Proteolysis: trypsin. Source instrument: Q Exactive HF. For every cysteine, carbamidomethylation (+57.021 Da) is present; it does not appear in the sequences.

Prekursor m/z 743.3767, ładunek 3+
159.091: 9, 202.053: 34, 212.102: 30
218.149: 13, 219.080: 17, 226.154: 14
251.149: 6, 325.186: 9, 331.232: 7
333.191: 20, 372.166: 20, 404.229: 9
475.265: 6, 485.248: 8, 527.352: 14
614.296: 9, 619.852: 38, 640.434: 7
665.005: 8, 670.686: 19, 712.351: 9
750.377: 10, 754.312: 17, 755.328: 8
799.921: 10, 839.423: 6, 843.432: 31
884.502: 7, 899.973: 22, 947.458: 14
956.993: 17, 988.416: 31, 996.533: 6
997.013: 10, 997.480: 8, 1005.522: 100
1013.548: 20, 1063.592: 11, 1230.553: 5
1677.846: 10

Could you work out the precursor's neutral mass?
That works out to 2227.108 Da: (m/z − 1.00728) × 3.

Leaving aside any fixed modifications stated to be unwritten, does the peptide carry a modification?
Yes. Modification list: oxidation on M2.

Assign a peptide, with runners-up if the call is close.
AM[+15.9949]PNLSVIRPADGNETAAAWK (99%)

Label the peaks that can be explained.
159.091 -> Imm-W; 212.102 -> internal PN; 219.080 -> b2; 325.186 -> internal PNL; 333.191 -> y2; 404.229 -> y3; 475.265 -> y4; 670.686 -> y19+++; 750.377 -> y14++; 799.921 -> y15++; 843.432 -> y16++; 899.973 -> y17++; 947.458 -> y9; 956.993 -> y18++; 997.013 -> y19-NH3++; 1005.522 -> y19++